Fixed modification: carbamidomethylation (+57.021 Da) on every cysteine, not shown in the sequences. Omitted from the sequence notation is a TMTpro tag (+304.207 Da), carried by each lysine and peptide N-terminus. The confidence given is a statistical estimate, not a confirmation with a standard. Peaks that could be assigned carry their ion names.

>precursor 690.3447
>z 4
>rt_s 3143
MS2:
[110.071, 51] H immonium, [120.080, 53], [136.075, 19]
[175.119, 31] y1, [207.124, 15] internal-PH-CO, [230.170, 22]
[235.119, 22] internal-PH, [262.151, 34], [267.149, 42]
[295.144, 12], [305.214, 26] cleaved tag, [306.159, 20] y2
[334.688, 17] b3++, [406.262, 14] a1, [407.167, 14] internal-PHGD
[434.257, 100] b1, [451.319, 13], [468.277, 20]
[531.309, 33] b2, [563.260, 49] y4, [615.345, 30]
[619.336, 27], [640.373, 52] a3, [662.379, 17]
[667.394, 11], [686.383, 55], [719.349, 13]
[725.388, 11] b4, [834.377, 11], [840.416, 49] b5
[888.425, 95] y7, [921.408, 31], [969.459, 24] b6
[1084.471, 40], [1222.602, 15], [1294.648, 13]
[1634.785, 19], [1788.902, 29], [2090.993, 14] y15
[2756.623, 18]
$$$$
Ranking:
* EPHGDEPQDKEPLDQEMR - 0.99
Chemical formula: C104[13C]14H186N28[15N]4O41S
Theoretical neutral mass: 2757.3525 Da
Source protein: Paternally-expressed gene 3 protein (Peg3, Q3URU2)
Observed mass: 2757.350 Da
Order taken from the database: P7-E11, P12-D14, Q15-E16

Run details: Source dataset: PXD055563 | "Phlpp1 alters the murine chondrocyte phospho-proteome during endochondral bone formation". The analysed material came from Mus musculus. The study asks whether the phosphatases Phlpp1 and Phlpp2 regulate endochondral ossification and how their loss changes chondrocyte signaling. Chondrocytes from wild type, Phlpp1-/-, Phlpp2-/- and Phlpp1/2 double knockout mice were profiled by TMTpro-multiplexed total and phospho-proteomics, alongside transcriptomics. Experimental condition: material: chondrocytes; extract: total protein (unenriched); fraction: 06. Proteolysis: trypsin. Instrument | Orbitrap Fusion Lumos.